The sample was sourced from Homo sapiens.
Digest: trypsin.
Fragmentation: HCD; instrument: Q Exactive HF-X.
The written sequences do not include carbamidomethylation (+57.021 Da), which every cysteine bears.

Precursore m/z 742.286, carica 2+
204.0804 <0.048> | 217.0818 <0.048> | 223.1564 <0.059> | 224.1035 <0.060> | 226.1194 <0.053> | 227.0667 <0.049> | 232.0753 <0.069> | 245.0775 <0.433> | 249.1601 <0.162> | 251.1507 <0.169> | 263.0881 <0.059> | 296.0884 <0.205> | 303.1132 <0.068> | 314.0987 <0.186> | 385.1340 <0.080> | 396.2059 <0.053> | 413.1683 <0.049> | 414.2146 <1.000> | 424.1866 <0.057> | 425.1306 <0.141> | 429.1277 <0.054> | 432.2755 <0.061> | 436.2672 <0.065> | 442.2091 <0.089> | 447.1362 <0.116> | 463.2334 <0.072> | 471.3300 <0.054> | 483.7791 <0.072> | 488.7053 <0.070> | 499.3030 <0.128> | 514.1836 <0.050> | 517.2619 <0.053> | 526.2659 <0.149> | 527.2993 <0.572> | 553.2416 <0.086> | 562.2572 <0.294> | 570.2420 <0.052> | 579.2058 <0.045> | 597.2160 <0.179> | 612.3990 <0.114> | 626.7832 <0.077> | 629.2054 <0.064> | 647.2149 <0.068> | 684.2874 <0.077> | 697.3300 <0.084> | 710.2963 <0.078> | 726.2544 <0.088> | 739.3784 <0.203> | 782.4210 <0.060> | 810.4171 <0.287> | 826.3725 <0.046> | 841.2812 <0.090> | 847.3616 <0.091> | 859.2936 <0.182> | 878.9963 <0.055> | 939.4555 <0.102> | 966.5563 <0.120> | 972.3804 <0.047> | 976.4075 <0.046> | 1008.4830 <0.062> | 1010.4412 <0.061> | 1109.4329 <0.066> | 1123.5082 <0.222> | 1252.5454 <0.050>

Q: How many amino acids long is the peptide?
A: 12 residues long.

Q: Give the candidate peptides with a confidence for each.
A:
* IYHLPDAES(+79.97)DED	99%

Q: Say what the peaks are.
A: 223.1564 is int(HL-CO), 245.0775 is y2-H2O, 249.1601 is a2, 251.1507 is int(HL), 263.0881 is y2, 396.2059 is b3-H2O, 413.1683 is int(PDAE), 414.2146 is b3, 447.1362 is y4-H3PO4, 463.2334 is int(HLPD), 499.3030 is a4, 527.2993 is b4, 562.2572 is b10-H3PO4++, 626.7832 is b11-H3PO4++, 647.2149 is y6-H3PO4, 739.3784 is b6, 782.4210 is a7, 810.4171 is b7, 859.2936 is y8-H3PO4, 939.4555 is b8, 972.3804 is y9-H3PO4, 1008.4830 is b9-H3PO4, 1109.4329 is y10-H3PO4, 1123.5082 is b10-H3PO4, 1252.5454 is b11-H3PO4

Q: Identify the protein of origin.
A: Septin-2 (SEPTIN2, Q15019), residues 210 to 221.

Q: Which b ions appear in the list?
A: b3, b4, b6, b7 and b8.

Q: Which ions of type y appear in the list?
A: y2.

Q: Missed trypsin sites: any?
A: Missed sites: 0.